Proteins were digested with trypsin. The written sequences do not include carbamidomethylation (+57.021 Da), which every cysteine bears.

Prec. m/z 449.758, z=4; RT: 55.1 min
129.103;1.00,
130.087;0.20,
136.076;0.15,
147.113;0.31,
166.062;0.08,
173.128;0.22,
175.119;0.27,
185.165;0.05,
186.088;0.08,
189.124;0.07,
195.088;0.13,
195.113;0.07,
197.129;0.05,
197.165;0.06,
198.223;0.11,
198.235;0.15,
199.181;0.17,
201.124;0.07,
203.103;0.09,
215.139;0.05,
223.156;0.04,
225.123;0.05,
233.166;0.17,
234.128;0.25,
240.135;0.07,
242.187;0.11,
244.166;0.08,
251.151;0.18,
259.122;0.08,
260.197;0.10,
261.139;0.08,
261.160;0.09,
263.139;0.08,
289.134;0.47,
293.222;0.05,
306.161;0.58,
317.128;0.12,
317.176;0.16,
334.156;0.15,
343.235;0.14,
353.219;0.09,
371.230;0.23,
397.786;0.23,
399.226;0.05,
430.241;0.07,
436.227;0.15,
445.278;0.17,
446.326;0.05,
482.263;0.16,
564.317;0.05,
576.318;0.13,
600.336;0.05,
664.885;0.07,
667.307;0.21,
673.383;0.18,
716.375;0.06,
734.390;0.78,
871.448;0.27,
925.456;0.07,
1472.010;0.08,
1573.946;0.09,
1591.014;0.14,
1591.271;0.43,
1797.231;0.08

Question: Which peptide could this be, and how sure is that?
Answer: {"LKELQSIIHGTMGQLK": "very strong"}

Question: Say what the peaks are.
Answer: 129.103 y1-H2O, 130.087 y1-NH3, 147.113 y1, 242.187 b2, 260.197 y2, 317.128 internal MGQ, 343.235 a3, 353.219 b3-H2O, 371.230 b3, 436.227 y8(2+), 445.278 y4, 576.318 y5, 716.375 y7-H2O, 734.390 y7, 871.448 y8

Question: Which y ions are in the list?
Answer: y1, y2, y4, y5, y7 and y8.

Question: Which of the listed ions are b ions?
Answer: b2 and b3.

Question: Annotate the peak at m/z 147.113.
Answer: m/z 147.113, ion y1, the last residue (K), charge 1+.

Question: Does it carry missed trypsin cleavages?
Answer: The peptide has 1, after K2.